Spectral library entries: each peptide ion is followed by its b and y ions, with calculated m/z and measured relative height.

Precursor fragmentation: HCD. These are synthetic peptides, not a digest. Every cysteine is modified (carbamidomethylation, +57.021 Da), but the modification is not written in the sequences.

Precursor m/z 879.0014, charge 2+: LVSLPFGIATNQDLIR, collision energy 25
175.119 5 y1
213.160 17 b2
288.203 2 y2
300.192 32 b3
401.287 2 y3
413.276 7 b4
516.314 2 y4
624.341 1 y11^2
644.373 2 y5
657.397 2 b6
672.867 100 y12^2
714.419 2 b7
729.409 13 y13^2
758.416 5 y6
772.925 5 y14^2
827.503 3 b8
859.463 14 y7
930.500 38 y8
999.587 1 b10
1043.584 7 y9
1100.606 17 y10
1247.674 8 y11
1344.727 96 y12
1457.811 2 y13
1544.843 7 y14

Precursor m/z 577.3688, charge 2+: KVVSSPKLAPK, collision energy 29
147.113 4 y1
228.171 15 b2
244.166 41 y2
315.203 10 y3
327.239 12 b3
370.737 1 y7^2
414.271 4 b4
428.287 2 y4
455.790 2 b9^2
463.787 16 y9^2
501.303 5 b5
504.316 4 b10^2
513.321 24 y10^2
653.434 18 y6
726.451 2 b7
740.466 13 y7
827.499 50 y8
839.535 6 b8
910.572 39 b9
926.567 100 y9
1025.635 34 y10

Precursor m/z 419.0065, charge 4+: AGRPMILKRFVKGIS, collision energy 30
106.050 38 y1
129.066 3 b2
219.134 74 y2
257.134 5 b5^2
285.167 15 b3
349.894 4 y9^3
404.250 5 y4
463.620 5 y12^3
466.624 5 b12^3
467.795 22 y8^2
485.631 19 b13^3
513.260 58 b5
515.653 6 y13^3
523.325 18 b14^3
524.337 56 y9^2
534.661 100 y14^3
580.879 15 y10^2
585.850 7 b10^2
626.344 15 b6
635.384 5 b11^2
694.926 7 y12^2
699.432 15 b12^2
727.942 21 b13^2

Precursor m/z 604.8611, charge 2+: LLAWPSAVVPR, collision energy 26
227.175 15 b2
272.172 3 y2
298.213 21 b3
363.219 13 y7^2
456.259 7 y8^2
470.309 2 y4
484.292 14 b4
541.346 1 y5
628.378 4 y6
725.430 100 y7
911.510 11 y8
982.547 20 y9

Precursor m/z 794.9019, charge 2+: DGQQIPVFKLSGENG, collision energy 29
173.056 5 b2
190.082 9 y2
301.114 23 b3
429.173 65 b4
463.178 2 y5
542.257 31 b5
576.262 3 y6
700.364 2 b13^2
704.357 8 y7
738.378 4 b7
757.386 4 b14^2
851.426 11 y8
885.446 3 b8
1047.547 100 y10
1126.625 2 b10
1160.631 8 y11

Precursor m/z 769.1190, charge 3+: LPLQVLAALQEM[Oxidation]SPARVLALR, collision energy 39
175.119 64 y1
211.144 100 b2
288.203 5 y2
324.228 17 b3
359.240 7 y3
399.769 2 y7^2
448.295 24 y8^2
452.287 31 b4
472.324 8 y4
491.811 11 y9^2
551.355 17 b5
565.329 7 y10^2
571.393 8 y5
629.850 1 y11^2
664.439 1 b6
693.880 6 y12^2
750.422 8 y13^2
785.940 16 y14^2
806.513 2 b8
821.459 25 y15^2
878.001 28 y16^2
927.535 14 y17^2
974.058 4 b18^2
982.616 4 y9
991.564 10 y18^2
1009.577 1 b19^2
1048.106 7 y19^2
1323.734 1 b12

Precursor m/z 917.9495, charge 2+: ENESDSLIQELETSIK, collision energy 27
147.113 10 y1
244.093 21 b2
260.197 5 y2
347.229 18 y3
373.135 13 b3
448.277 20 y4
460.167 3 b4
575.194 8 b5
577.319 27 y5
662.226 6 b6
690.403 21 y6
775.310 15 b7
819.446 33 y7
888.395 7 b8
947.504 100 y8
1060.589 91 y9
1145.496 6 b10
1173.672 27 y10
1260.705 37 y11
1375.731 26 y12
1462.764 42 y13
1591.806 14 y14

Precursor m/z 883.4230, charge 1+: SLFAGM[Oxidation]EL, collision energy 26
201.123 22 b2
348.192 60 b3
408.180 71 y3
419.229 20 b4
465.201 50 y4
476.250 23 b5
536.238 67 y5
623.286 30 b6
683.307 100 y6
752.328 48 b7

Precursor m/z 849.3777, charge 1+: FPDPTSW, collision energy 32
205.097 18 y1
245.128 20 b2
292.129 48 y2
360.155 49 b3
393.177 20 y3
457.208 8 b4
490.230 100 y4
558.256 17 b5
605.257 11 y5
645.288 15 b6
702.309 31 y6

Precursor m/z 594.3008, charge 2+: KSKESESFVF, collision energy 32
166.086 52 y1
216.134 2 b2
265.155 27 y2
344.229 4 b3
345.177 3 b6^2
388.693 3 b7^2
462.227 27 b8^2
473.272 6 b4
511.761 10 b9^2
560.304 5 b5
689.346 16 b6
776.378 21 b7
923.447 100 b8
1022.515 25 b9
1059.499 3 y9

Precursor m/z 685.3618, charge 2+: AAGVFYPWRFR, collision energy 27
143.081 17 b2
175.119 86 y1
200.103 52 b3
299.171 71 b4
322.187 26 y2
381.214 26 y5^2
446.240 38 b5
462.746 28 y6^2
536.280 35 y7^2
585.814 15 y8^2
609.303 28 b6
614.325 43 y9^2
649.843 26 y10^2
761.421 100 y5
924.484 35 y6
1048.536 20 b9
1071.552 45 y7
1195.605 45 b10
1227.642 6 y9

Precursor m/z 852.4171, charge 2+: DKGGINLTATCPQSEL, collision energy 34
132.102 14 y1
244.129 28 b2
301.151 5 b3
348.177 5 y3
358.172 9 b4
400.219 7 b8^2
471.256 19 b5
486.261 12 b10^2
573.288 100 y5
585.299 23 b6
698.383 37 b7
733.319 16 y6
799.431 21 b8
870.468 21 b9
971.516 18 b10
1131.546 42 b11